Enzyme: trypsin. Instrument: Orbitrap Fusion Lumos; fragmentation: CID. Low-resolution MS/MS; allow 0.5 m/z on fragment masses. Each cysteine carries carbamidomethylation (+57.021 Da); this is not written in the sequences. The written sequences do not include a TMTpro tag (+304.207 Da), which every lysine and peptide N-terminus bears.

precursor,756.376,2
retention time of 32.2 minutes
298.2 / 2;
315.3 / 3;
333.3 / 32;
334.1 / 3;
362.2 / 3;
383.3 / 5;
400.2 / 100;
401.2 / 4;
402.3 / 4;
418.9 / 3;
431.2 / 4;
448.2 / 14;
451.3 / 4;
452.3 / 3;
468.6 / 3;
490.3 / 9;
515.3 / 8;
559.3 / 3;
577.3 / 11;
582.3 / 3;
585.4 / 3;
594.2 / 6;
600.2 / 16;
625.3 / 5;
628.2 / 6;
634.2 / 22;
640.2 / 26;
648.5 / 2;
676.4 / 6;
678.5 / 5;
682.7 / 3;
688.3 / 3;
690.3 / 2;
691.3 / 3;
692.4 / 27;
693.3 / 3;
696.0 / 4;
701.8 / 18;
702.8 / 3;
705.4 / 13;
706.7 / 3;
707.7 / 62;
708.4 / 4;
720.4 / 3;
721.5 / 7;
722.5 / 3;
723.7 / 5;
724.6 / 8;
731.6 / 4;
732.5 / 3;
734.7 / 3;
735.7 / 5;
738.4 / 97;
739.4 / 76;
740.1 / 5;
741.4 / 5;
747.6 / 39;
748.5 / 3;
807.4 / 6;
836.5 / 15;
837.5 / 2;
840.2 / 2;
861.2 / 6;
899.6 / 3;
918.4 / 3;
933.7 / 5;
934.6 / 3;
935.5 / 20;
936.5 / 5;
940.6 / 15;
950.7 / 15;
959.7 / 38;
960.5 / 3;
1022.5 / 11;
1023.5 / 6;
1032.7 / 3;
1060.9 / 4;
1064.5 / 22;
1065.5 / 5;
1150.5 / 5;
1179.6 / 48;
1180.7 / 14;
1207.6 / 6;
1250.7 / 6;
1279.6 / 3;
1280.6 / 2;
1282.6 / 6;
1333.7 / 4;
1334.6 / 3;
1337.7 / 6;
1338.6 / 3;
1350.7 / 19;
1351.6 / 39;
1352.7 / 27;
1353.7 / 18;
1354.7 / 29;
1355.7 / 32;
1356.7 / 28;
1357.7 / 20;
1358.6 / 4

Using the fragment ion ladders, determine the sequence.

A precursor at m/z 756.376 with charge 2+ means a neutral mass of 1510.737 Da.

y ions, from the C-terminus, starting at water plus a proton (19.018):
y? 333.3: +314.3 = a gap that may be Q + W (this step gives no order)
y? 448.2: +114.9 = D
y? 676.4: +228.2 = a gap that may be D + L/I, or E + V, or M + P, or N + N (this step gives no order)
y? 807.4: +131.0 = M
y? 1022.5: +215.1 = a gap that may be N + T, or Q + S (this step gives no order)
y? 1150.5: +128.0 = Q
Whole peptide (MH+) minus the last y ion: 361.2 = G with the terminal +304.21

The b ladder begins at 1.007 (a proton) and is read from the N-terminus:
b1 362.2: +361.2 = G with the terminal +304.21
b2 490.3: +128.1 = Q
b4 705.4: +215.1 = a gap that may be N + T, or Q + S (this step gives no order)
b5 836.5: +131.1 = M
b7 1064.5: +228.0 = a gap that may be D + L/I, or E + V, or M + P, or N + N (this step gives no order)
b8 1179.6: +115.1 = D
b9 1250.7: +71.1 = A
b10 1337.7: +87.0 = S
Remainder from the last b ion to MH+ minus water: 156.0 = R

Putting the steps together: GQ<215.1>M<228.0>DASR. This is not a full sequence.

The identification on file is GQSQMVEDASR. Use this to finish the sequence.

215.1 = SQ (calculated 215.091)
228.0 = VE (calculated 228.111)
Calculated mass 1510.737 Da; observed 1510.737 Da.

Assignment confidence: confident
Assigned peaks:
  333.3 y3
  448.2 y4
  676.4 y6
  807.4 y7
  1022.5 y9
  1150.5 y10
  362.2 b1
  490.3 b2
  705.4 b4
  836.5 b5
  1064.5 b7
  1179.6 b8
  1250.7 b9
  1337.7 b10
  315.3 y3-H2O
  688.3 b4-NH3
  577.3 y5 or b3
  935.5 y8 or b6
  747.6 p-H2O^2
  837.5 b5+i
  1023.5 y9+i
  1065.5 b7+i
  1180.7 b8+i
  1338.6 b10+i